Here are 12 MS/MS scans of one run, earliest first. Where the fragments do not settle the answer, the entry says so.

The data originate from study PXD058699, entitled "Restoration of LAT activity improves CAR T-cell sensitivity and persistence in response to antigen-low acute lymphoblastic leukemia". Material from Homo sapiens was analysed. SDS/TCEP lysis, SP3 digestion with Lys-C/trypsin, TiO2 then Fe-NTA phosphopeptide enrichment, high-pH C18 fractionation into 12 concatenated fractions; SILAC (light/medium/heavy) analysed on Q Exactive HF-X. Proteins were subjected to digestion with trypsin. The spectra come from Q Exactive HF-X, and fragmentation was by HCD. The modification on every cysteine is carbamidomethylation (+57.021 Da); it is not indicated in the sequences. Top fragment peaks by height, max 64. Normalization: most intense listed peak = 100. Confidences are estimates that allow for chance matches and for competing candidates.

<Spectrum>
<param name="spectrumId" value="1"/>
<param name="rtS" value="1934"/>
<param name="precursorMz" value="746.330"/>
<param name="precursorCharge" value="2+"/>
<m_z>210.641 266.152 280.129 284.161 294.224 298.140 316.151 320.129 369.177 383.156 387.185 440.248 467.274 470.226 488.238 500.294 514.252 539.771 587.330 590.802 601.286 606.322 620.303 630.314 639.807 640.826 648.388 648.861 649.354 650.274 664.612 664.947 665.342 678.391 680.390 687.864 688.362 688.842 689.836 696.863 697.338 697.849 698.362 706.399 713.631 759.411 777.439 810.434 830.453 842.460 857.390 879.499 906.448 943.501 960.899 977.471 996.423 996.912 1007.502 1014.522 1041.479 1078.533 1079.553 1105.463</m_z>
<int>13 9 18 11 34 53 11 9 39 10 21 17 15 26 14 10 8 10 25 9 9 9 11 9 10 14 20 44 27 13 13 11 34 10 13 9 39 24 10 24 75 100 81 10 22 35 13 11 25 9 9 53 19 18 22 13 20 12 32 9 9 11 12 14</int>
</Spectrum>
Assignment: [Acetyl]-ATTATM[Oxidation]ATSGS[Phospho]ARK (75%) / [Acetyl]-ATTATM[Oxidation]ATS[Phospho]GSARK (20%)
Source protein: Eukaryotic initiation factor 4A-III (EIF4A3, P38919)
Observed mass: 1490.645 Da
Peak assignments (first sequence):
697.338: prec-H3PO4++
298.140: b3-H2O
369.177: b4-H2O
688.362: y7-H3PO4
759.411: y8-H3PO4
1007.502: y10-H3PO4
470.226: b5-H2O
587.330: y6-H3PO4
387.185: b4
906.448: y9-H3PO4
488.238: b5
640.826: y13-H3PO4++
1105.463: y10
316.151: b3
1078.533: y11-H3PO4
500.294: y5-H3PO4
539.771: y11-H3PO4++
857.390: y8
320.129: internal ATM[Oxidation]
1041.479: y10-CH4SO

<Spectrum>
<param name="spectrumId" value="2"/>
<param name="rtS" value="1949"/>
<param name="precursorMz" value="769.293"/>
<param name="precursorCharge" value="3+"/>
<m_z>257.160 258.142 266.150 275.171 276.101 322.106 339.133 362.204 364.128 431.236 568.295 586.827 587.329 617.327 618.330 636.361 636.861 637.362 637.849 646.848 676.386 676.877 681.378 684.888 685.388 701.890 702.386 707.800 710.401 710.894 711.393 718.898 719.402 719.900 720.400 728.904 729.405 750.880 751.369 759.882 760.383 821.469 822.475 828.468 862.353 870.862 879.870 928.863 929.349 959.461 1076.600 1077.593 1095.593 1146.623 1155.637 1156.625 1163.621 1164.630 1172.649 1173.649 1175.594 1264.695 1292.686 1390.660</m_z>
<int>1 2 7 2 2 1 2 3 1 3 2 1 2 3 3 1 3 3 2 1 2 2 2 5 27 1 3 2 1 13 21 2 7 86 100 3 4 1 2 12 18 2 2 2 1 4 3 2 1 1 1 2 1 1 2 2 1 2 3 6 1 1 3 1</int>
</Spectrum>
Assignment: SSM[Oxidation]QPDNSSDS[Phospho]DYDLHGAQR (40%) / SSM[Oxidation]QPDNSS[Phospho]DSDYDLHGAQR (30%) / SSM[Oxidation]QPDNS[Phospho]SDSDYDLHGAQR (20%)
Source protein: T-cell surface glycoprotein CD5 (CD5, P06127)
Observed mass: 2304.857 Da
Peak assignments (first sequence):
431.236: y4
879.870: y16-H3PO4++
568.295: y5
681.378: y6
928.863: y16++
322.106: b3
959.461: y8

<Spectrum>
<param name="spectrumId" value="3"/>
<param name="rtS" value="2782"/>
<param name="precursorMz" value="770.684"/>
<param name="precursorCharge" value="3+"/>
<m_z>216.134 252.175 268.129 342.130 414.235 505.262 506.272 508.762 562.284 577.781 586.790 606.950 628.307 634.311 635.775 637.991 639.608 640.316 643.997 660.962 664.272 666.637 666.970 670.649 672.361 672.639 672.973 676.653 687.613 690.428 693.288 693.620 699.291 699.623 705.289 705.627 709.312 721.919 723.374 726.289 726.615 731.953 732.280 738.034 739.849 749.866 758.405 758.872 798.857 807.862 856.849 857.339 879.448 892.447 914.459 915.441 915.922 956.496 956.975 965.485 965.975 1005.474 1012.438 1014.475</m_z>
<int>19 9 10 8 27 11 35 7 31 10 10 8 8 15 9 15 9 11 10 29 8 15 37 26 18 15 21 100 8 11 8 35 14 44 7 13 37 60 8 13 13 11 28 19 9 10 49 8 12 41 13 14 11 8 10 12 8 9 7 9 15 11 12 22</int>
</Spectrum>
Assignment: ALPTSKPEGS[Phospho]LHSS[Phospho]PVGPSSSK (70%) / ALPTSKPEGS[Phospho]LHS[Phospho]SPVGPSSSK (20%)
Source protein: Zinc finger CCCH domain-containing protein 4 (ZC3H4, Q9UPT8)
Observed mass: 2309.030 Da
Peak assignments (first sequence):
758.405: y8
807.862: y16-H3PO4++
709.312: y20+++
562.284: y6
414.235: internal PTSK
1014.475: y20-H3PO4++
738.034: prec-H3PO4+++
216.134: y2-H2O
856.849: y16++
1012.438: y10
505.262: y5
914.459: y10-H3PO4

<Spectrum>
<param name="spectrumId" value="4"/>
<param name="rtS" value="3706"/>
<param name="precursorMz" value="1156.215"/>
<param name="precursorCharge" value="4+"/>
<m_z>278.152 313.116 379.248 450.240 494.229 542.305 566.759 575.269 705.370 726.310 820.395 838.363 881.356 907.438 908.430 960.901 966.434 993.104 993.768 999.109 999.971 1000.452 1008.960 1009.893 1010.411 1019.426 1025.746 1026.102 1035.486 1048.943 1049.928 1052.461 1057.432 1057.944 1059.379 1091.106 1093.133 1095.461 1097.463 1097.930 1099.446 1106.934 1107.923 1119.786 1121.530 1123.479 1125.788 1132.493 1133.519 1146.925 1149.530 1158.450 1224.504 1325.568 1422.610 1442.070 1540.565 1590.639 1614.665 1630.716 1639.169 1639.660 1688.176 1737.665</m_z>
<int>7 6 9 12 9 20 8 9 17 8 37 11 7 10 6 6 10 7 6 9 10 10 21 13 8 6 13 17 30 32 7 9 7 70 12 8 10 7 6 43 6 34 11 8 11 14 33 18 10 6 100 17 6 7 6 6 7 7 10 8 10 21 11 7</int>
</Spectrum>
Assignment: RQSGLYDSQNPPTVNNCAQDRES[Phospho]PDGS[Phospho]YTEEQSQESEMK (60%) / RQSGLYDSQNPPT[Phospho]VNNCAQDRES[Phospho]PDGSYTEEQSQESEMK (15%) / RQSGLYDSQNPPT[Phospho]VNNCAQDRESPDGS[Phospho]YTEEQSQESEMK (5%)
Observed mass: 4620.831 Da
Peak assignments (first sequence):
1149.530: b10
820.395: b7
1035.486: b9
1639.660: y28-H3PO4++
542.305: b5
1132.493: b10-NH3
705.370: b6
1158.450: y29+++
838.363: y7
1121.530: a10
1688.176: y29-H3PO4++
907.438: b8
966.434: y8
1614.665: y14-H3PO4
575.269: b10++
494.229: y4
566.759: b10-NH3++
278.152: y2
1325.568: y11
1095.461: y9
1224.504: y10

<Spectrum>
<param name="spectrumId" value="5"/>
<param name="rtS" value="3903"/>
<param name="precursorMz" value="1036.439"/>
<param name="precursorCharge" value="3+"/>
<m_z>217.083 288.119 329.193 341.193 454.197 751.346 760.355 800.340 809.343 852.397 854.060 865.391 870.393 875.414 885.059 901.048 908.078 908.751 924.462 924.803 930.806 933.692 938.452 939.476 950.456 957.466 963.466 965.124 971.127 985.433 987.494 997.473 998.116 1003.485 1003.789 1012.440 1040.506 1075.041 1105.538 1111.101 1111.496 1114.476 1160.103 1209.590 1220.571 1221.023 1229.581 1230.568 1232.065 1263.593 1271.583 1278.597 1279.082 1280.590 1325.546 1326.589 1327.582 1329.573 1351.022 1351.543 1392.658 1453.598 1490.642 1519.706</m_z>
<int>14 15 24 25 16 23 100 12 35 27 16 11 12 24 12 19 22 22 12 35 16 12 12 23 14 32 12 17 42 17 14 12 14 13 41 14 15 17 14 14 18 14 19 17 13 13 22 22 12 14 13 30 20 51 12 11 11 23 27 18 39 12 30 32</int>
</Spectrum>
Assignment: TGEPS[Phospho]PPHDILHEPPDVVS[Phospho]DDEKDHGK (90%)
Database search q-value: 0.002
Source protein: RalA-binding protein 1 (RALBP1, Q15311)
Observed mass: 3106.295 Da
Peak assignments:
760.355: y14-H3PO4++
1003.789: prec-H3PO4+++
1392.658: b13-H3PO4
809.343: y14++
1519.706: y14-H3PO4
1490.642: b13
341.193: y3
1229.581: y22-H3PO4++
1111.496: y10-H3PO4
454.197: b5-H3PO4
288.119: b3
1263.593: b12-H3PO4
1012.440: y9-H3PO4
950.456: b18-H3PO4++
800.340: y14-H2O++

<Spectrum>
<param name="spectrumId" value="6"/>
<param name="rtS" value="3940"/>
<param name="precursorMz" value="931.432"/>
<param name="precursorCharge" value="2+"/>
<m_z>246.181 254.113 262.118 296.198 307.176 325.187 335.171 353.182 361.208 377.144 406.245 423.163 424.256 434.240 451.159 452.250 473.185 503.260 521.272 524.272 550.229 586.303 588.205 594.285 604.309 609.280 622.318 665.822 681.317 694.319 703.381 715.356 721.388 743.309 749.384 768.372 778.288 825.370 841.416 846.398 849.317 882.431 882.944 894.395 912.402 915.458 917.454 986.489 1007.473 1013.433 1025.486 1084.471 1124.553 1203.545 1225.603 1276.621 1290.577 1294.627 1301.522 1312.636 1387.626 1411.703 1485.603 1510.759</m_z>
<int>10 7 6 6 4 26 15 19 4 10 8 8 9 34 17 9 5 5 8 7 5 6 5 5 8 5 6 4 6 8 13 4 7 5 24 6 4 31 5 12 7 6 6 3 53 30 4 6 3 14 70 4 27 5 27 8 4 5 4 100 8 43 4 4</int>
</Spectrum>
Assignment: SS[Phospho]PVVSTVLSGSSGSSSTR (80%) / S[Phospho]SPVVSTVLSGSSGSSSTR (15%)
Source protein: Protein transport protein Sec24B (SEC24B, O95487)
Observed mass: 1860.849 Da
Peak assignments (first sequence):
1312.636: y14
1025.486: y11
912.402: y10
1411.703: y15
825.370: y9
1124.553: y12
1225.603: y13
353.182: b4-H3PO4
451.159: b4
452.250: b5-H3PO4
423.163: a4
254.113: b3-H3PO4
681.317: y7
296.198: internal PVV
550.229: b5
594.285: y6
1294.627: y14-H2O
1510.759: y16
894.395: y10-H2O
1007.473: y11-H2O

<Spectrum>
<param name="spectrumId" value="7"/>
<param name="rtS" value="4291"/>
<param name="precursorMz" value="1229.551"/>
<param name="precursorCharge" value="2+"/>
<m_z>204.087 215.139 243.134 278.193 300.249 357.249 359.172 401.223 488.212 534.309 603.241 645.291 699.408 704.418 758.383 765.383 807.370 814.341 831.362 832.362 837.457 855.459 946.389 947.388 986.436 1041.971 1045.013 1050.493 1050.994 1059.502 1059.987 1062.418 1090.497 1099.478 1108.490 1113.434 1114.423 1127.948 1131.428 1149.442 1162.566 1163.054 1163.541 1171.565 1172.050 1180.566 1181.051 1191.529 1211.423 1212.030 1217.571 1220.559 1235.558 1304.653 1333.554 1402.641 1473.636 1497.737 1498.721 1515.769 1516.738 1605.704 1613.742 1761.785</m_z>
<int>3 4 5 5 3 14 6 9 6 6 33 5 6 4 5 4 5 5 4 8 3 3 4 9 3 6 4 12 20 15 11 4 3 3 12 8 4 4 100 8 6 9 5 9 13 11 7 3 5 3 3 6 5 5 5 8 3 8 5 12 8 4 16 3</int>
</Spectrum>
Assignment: EIPFNEDPNPNTHSS[Phospho]GPSTPLK (50%) / EIPFNEDPNPNTHS[Phospho]SGPSTPLK (35%)
Source protein: C2 domain-containing protein 5 (C2CD5, Q86YS7)
Observed mass: 2457.087 Da
Peak assignments (first sequence):
603.241: internal PFNED
1613.742: y15
1059.502: y20-H3PO4++
357.249: y3
1108.490: y20++
1515.769: y15-H3PO4
1180.566: prec-H3PO4++
1402.641: y13
1220.559: prec-H2O++
488.212: internal PFNE
699.408: y7
359.172: internal PFN
1304.653: y13-H3PO4
243.134: b2
807.370: y15++
758.383: y15-H3PO4++
215.139: a2
831.362: b15-H3PO4++
986.436: y18++
855.459: y9-H3PO4
1099.478: y20-H2O++
1191.529: y11
1090.497: y10

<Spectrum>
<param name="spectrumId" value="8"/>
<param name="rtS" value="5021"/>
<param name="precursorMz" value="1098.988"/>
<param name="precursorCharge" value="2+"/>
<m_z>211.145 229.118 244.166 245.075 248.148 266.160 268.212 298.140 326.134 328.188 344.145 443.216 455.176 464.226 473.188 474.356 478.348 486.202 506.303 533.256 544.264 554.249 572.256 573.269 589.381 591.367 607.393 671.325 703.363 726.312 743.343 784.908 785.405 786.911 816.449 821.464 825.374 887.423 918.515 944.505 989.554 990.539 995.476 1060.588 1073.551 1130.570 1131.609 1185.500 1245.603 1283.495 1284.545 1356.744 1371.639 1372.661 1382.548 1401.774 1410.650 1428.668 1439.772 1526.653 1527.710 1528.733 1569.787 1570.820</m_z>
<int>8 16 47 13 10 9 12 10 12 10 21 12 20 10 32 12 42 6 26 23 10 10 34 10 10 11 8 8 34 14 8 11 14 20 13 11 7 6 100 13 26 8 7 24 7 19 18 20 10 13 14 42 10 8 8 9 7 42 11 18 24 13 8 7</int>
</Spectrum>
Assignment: EDVEVVGGS[Phospho]DGEGAIGLSSDPK (90%)
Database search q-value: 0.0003
Source protein: Anaphase-promoting complex subunit CDC26 (CDC26, Q8NHZ8)
Observed mass: 2195.961 Da
Peak assignments:
244.166: y2
1428.668: y16-H3PO4
572.256: b5
703.363: y7
473.188: b4
533.256: y5
344.145: b3
455.176: b4-H2O
1130.570: y12
726.312: y15-H2O++
816.449: y8
944.505: y10
245.075: b2
326.134: b3-H2O
443.216: internal DVEV
544.264: a5
328.188: internal VEV
1371.639: y15-H3PO4
1245.603: y13
554.249: b5-H2O
671.325: b6
1073.551: y11

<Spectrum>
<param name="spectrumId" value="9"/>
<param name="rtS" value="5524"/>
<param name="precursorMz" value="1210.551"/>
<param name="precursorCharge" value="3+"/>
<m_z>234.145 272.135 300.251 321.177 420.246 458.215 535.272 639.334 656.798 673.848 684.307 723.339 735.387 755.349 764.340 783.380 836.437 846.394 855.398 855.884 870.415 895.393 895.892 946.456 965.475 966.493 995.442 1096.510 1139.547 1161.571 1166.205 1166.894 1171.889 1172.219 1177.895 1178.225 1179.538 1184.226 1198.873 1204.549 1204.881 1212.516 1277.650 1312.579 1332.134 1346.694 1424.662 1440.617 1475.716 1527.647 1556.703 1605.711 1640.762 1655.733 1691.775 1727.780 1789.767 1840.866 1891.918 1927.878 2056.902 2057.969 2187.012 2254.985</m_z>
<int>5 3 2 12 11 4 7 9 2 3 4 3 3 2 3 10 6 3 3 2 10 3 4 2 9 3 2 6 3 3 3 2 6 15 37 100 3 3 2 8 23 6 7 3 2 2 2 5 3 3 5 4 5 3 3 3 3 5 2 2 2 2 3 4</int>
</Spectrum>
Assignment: DRWPEVSPEDTQSLSLSEES[Phospho]PSKETSLDVSSK (98%)
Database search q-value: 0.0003
Source protein: Microtubule-associated protein 1A (MAP1A, P78559)
Observed mass: 3628.631 Da
Peak assignments:
1178.225: prec-H3PO4+++ iso1
1177.895: prec-H3PO4+++
1204.881: prec-NH3+++
321.177: y3
420.246: y4
783.380: b6
870.415: b7
639.334: y12++
965.475: y9
1204.549: prec-H2O+++
535.272: y5
1277.650: y12
1096.510: b9
836.437: y8
1556.703: y14-NH3
1640.762: b14
234.145: y2
1840.866: b16
1440.617: b12
684.307: b5
1605.711: b28++
895.892: y16++ iso1
458.215: b3
2254.985: b20-H3PO4
1727.780: b15
673.848: y13-H3PO4++
272.135: b2
1312.579: b11
895.393: y16++
1789.767: y16
1691.775: y16-H3PO4
735.387: y7
846.394: y16-H3PO4++
764.340: b13++
1475.716: y14-H3PO4
1527.647: b13
855.398: b15-H2O++
1424.662: y27-H3PO4++
855.884: b15-NH3++
946.456: y18-H3PO4++
995.442: y18++
1346.694: y13-H3PO4
1891.918: y18-H3PO4
1927.878: b17
656.798: b11++
755.349: b13-H2O++

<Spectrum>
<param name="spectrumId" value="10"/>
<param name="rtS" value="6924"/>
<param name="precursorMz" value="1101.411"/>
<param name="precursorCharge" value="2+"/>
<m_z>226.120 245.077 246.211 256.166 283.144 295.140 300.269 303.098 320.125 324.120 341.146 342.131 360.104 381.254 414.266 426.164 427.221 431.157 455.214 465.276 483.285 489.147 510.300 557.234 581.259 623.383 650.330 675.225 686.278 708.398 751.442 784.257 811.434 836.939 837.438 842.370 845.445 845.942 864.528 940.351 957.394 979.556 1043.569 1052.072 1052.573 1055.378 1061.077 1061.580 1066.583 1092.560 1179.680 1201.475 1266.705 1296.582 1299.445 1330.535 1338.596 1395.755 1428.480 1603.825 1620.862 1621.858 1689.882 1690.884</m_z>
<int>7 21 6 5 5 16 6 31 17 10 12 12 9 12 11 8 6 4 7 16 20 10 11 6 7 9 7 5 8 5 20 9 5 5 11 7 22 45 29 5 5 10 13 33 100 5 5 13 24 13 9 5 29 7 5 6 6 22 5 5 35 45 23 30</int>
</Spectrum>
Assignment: EDPLPQDS[Phospho]FEGVDEDEWD (90%)
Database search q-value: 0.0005
Source protein: Coronin-7 (CORO7, P57737)
Observed mass: 2200.807 Da
Peak assignments:
245.077: b2
320.125: y2
342.131: b3
324.120: b3-H2O
455.214: b4
1296.582: b12-H3PO4
427.221: a4
675.225: y5-H2O
431.157: y3-H2O

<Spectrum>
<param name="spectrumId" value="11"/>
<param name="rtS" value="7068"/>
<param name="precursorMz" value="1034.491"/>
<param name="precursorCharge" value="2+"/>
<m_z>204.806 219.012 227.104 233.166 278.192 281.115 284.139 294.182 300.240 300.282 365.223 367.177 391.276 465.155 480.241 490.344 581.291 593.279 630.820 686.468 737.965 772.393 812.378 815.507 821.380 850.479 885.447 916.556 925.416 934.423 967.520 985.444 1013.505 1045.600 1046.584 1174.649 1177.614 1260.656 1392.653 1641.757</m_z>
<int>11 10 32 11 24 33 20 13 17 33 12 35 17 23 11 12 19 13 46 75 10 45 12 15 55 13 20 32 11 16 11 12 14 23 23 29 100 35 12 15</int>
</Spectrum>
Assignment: LSPEPWT[Phospho]PETGLVTDAFK (99%)
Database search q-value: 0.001
Observed mass: 2066.967 Da
Peak assignments:
1177.614: y11
821.380: y14++
630.820: y12-H3PO4++
772.393: y14-H3PO4++
1260.656: y12-H3PO4
227.104: internal PE
465.155: internal PWT[Phospho]
284.139: internal PW
885.447: y16-H3PO4++
581.291: y5
934.423: y16++
1641.757: y14
850.479: y8
294.182: y2
365.223: y3
812.378: y14-H2O++
925.416: y16-H2O++
480.241: y4

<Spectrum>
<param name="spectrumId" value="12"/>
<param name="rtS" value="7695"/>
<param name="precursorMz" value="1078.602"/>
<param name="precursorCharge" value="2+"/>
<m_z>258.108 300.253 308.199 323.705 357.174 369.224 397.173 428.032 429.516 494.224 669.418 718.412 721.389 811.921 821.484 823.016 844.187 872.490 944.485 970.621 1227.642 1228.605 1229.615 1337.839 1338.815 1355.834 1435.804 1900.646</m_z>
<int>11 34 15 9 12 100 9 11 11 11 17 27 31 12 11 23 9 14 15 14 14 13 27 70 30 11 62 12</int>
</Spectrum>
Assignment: QEVGPPLPPLLAPLIAT[Phospho]PPR (90%)
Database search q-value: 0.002
Source protein: Little elongation complex subunit 1 (ICE1, Q9Y2F5)
Observed mass: 2155.189 Da
Peak assignments:
369.224: y3
1337.839: y13-H3PO4
1435.804: y13
721.389: b7
718.412: y13++
823.016: y16-H3PO4++
669.418: y13-H3PO4++
308.199: internal PPL
944.485: y8
357.174: b3
258.108: b2
494.224: b5-NH3
397.173: b4-NH3